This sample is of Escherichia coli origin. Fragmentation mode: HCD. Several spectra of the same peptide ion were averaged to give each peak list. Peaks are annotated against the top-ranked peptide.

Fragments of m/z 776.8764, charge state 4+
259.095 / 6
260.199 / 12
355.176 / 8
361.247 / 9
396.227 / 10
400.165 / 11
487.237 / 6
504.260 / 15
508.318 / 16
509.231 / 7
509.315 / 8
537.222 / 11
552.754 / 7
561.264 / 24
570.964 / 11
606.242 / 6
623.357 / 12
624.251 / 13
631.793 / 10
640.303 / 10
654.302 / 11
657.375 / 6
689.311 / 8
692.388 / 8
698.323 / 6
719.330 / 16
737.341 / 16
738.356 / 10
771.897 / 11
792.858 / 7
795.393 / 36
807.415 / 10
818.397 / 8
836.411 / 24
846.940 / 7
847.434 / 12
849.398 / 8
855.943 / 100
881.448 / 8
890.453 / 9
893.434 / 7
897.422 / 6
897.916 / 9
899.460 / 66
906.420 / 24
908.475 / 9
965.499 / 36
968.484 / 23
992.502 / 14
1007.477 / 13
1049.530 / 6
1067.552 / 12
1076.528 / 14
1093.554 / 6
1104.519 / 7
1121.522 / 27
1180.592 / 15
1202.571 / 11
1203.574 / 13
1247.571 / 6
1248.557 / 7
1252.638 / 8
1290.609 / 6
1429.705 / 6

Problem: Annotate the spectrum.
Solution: 855.943 = y16^2+; 899.460 = y17^2+; 1121.522 = b10; 836.411 = b7; 561.264 = b10^2+; 737.341 = b6; 508.318 = y4; 719.330 = b6-H2O; 992.502 = y18^2+; 1007.477 = b9; 624.251 = b5; 1203.574 = y11 iso1; 847.434 = y16-NH3^2+; 260.199 = y2; 1202.571 = y11; 537.222 = b4; 654.302 = b11^2+; 771.897 = y14^2+; 400.165 = b3; 807.415 = y15^2+; 738.356 = b6 iso1; 396.227 = int PALN; 890.453 = y17-H2O^2+; 361.247 = y3; 689.311 = b12-NH3^2+; 509.315 = int PALNI; 818.397 = b7-H2O; 509.231 = a4; 552.754 = b10-NH3^2+; 893.434 = b8; 846.940 = y16-H2O^2+; 1429.705 = y13; 1049.530 = y19^2+; 606.242 = b5-H2O

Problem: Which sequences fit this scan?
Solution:
  FDHHSIVGNNWSPALNISQGLGDDFTLK + a sodium ion in place of a proton (+21.982 Da) (site open) - 99%

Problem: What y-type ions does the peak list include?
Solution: y2, y3, y4, y11, y13, y14, y15, y16, y17, y18 and y19.

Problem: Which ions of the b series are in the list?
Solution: b3, b4, b5, b6, b7, b8, b9, b10 and b11.

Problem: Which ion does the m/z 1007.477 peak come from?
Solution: Assignment for m/z 1007.477: b9, i.e. the first 9 residues (FDHHSIVGN), charge 1+.